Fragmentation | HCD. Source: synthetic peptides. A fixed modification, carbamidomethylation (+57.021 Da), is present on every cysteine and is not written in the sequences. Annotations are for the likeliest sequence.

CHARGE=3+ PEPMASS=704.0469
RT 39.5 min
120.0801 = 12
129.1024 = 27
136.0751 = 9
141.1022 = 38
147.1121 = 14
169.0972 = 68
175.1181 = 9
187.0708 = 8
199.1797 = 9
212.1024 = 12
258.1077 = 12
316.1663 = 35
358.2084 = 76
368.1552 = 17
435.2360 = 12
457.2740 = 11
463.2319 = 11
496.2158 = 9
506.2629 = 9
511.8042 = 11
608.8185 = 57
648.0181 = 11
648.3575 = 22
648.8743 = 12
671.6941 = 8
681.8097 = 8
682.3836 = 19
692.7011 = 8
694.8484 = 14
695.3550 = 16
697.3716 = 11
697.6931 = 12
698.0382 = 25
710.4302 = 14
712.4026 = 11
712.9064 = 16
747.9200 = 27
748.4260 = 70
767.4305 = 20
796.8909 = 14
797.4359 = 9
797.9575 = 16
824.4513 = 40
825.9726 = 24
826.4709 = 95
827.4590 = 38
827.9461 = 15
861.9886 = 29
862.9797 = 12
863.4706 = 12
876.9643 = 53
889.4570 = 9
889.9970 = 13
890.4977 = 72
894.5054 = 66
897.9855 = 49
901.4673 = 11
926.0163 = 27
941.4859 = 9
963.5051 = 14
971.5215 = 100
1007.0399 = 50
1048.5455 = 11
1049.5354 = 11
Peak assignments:
147.1121: y1 +K
358.2084: y3 +PN
457.2740: y4 +V
894.5054: y9
511.8042: y10++ +K
682.3836: y13++ +FGH
767.4305: y15++ +GI
824.4513: y16++ +N
897.9855: y17++ +F
971.5215: y18++ +F
648.0181: y18+++
1007.0399: y19++ +A
671.6941: y19+++
169.0972: b2 +PA
316.1663: b3 +F
463.2319: b4 +F
608.8185: b11++
876.9643: b17++
129.1024: y1-H2O
141.1022: a2
435.2360: a4
698.0382: p-H2O+++
212.1024: internal-PN
120.0801: imm(F)
648.3575: y18+++ isotope
Sequences that fit:
  PAFFNGIFGHKPSPGVVPNK (prob. 0.99)
Formula: C101H148N26O24; Precursor mass error: +1.4 ppm; Precursor neutral mass: 2109.119 Da; Residues whose order the peaks leave open: G6-I7, F8-H10, P12-V16, P18-N19